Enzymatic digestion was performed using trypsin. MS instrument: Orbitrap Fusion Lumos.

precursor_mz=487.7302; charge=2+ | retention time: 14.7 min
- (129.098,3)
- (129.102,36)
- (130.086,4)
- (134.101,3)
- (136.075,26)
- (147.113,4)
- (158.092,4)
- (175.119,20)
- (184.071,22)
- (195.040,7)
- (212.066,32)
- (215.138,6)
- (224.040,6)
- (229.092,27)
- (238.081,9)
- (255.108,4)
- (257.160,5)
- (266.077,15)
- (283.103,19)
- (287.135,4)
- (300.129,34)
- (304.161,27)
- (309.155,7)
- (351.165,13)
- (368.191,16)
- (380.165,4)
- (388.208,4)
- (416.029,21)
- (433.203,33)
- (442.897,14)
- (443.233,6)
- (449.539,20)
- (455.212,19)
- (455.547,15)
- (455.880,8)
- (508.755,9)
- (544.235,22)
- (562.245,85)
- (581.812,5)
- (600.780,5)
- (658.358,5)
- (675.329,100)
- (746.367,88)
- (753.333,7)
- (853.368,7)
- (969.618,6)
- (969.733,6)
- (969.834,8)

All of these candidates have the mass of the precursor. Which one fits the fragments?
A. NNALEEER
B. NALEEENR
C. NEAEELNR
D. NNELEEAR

The answer is A. Matching the b and y ions to the spectrum gives 8 for A, 1 for B, 1 for C and 3 for D.

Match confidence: high
Ion assignments:
y(1) 175.119
y(2) 304.161
y(3) 433.203
y(4) 562.245
y(5) 675.329
y(6) 746.367
b(2) 229.092
b(3) 300.129
y(1)-NH3 158.092
y(2)-NH3 287.135
y(4)-H2O 544.235
b(2)-NH3 212.066
b(3)-NH3 283.103